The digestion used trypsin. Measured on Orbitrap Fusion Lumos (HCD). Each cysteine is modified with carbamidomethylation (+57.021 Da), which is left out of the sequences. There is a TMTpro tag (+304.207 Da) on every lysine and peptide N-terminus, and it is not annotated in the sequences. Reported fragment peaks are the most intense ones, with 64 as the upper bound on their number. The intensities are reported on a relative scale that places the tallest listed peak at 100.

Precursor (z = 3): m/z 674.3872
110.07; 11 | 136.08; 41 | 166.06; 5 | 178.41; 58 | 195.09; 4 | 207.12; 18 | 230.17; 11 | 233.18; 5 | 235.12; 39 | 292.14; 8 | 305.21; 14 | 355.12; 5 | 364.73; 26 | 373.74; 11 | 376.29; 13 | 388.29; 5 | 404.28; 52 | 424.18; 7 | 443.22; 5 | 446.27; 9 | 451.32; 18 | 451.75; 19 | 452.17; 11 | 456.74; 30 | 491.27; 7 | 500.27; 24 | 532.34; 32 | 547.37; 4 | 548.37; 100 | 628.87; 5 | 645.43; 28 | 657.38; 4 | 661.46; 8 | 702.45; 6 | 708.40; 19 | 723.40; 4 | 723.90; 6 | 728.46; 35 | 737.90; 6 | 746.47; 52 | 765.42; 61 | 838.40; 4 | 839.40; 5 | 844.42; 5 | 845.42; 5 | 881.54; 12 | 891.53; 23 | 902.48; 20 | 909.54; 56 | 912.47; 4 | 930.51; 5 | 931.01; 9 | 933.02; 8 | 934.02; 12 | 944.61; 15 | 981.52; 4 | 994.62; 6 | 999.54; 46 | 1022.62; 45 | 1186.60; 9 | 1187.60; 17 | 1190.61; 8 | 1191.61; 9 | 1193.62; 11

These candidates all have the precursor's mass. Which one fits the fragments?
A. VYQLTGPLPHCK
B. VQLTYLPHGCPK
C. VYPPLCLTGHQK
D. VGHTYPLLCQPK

VQLTYLPHGCPK, candidate B. Matched b and y ions by option: 3 for A, 16 for B, 2 for C and 3 for D.

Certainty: near certain, 99%
Matched peaks:
* 110.07 = immonium H
* 136.08 = immonium Y
* 195.09 = internal HG
* 207.12 = internal PH-CO
* 235.12 = internal PH
* 292.14 = internal PHG
* 305.21 = intact tag
* 355.12 = internal HGC
* 376.29 = a1
* 404.28 = b1
* 451.32 = y1
* 451.75 = y5++
* 452.17 = internal PHGC
* 500.27 = y6++
* 532.34 = b2
* 548.37 = y2
* 628.87 = b8++
* 645.43 = b3
* 657.38 = b9++
* 708.40 = y3
* 728.46 = b4-H2O
* 746.47 = b4
* 765.42 = y4
* 881.54 = a5
* 891.53 = b5-H2O
* 902.48 = y5
* 909.54 = b5
* 994.62 = a6
* 999.54 = y6
* 1022.62 = b6